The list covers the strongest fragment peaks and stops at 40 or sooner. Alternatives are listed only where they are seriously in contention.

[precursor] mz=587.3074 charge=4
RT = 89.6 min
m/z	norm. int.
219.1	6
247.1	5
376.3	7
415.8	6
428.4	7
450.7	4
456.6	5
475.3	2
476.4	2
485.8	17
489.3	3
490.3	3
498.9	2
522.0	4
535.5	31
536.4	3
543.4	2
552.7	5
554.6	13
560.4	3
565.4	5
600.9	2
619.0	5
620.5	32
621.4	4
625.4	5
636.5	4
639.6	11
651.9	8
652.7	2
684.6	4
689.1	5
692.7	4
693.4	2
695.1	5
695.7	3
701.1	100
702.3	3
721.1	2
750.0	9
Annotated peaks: 219.1 is a2; 247.1 is b2; 485.8 is y7 2+; 489.3 is y2; 535.5 is y8 2+; 554.6 is b9 2+; 620.5 is y10 2+; 639.6 is b11 2+; 684.6 is y11 2+; 701.1 is y17 3+; 750.0 is y18 3+
Sequence: VFFVHEGYQGLVDGGDHIK(tmt)
Probability correct: 0.99
Other contenders: none found
Mods: a TMT 6/10/11-plex tag on K19; Chemical formula: C106[13C]4H161N26[15N]O30; Calculated monoisotopic mass: 2345.2007 Da; Mass error: -0.1 ppm; Matched intensity: 66%; Bonds covered: 7 of 18; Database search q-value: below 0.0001; Taxon: Homo sapiens; Neutral mass: 2345.200 Da; Residues the ladder does not order: F3-Y8, G10-L11, D13-H17, I18-K19

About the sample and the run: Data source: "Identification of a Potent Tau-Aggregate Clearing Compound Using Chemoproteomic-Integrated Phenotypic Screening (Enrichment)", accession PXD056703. This one is from Homo sapiens. Live SH-SY5Y cells treated with probe (5 µM) ± competitor (25 µM) 30 min; lysis, CuAAC click to biotin-azide, MeOH/CHCl3 precipitation, reduction/alkylation, streptavidin enrichment, on-bead trypsin digestion, TMT labelling, fractionation; Orbitrap Fusion Lumos. Conditions of this sample: strain: SH-SY5Y; material: cell lysate; extract: streptavidin enrichment of probe-labelled proteins. Protein cleavage by trypsin. Peptides were fragmented with CID and the spectra were recorded on Orbitrap Fusion Lumos. Fragment m/z values are accurate only to about 0.5.